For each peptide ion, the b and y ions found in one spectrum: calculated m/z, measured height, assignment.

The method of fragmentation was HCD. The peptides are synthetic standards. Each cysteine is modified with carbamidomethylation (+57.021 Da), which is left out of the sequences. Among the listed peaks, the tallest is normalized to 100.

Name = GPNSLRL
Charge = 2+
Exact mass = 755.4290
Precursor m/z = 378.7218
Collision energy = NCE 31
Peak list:
    132.102	2 = y1
    155.081	15 = b2
    269.124	1 = b3
    288.203	9 = y2
    313.174	1 = b6++
    350.211	18 = y6++
    401.287	11 = y3
    488.319	43 = y4
    602.362	100 = y5
//

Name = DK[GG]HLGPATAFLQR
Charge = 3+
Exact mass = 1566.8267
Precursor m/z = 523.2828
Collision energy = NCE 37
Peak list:
    175.119	25 = y1
    248.119	1 = b3++
    282.169	2 = y4++
    303.178	25 = y2
    304.661	1 = b4++
    333.172	3 = b5++
    358.172	4 = b2
    381.698	3 = b6++
    416.262	56 = y3
    417.217	3 = b7++
    452.256	4 = y8++
    467.741	2 = b8++
    495.231	11 = b3
    503.259	3 = b9++
    563.330	100 = y4
    605.838	2 = y11++
    608.315	16 = b4
    634.367	69 = y5
    665.337	20 = b5
    735.415	52 = y6
    762.389	2 = b6
    806.452	23 = y7
    833.426	9 = b7
    903.505	8 = y8
    934.474	2 = b8
    960.526	16 = y9
    1005.511	2 = b9
    1073.610	7 = y10
//

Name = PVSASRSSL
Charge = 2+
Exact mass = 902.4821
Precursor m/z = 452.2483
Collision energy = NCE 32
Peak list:
    132.102	7 = y1
    197.128	12 = b2
    219.134	4 = y2
    284.160	2 = b3
    549.299	5 = y5
    598.331	2 = b6
    620.336	9 = y6
    685.363	3 = b7
    707.368	100 = y7
    772.395	4 = b8
    806.437	32 = y8
//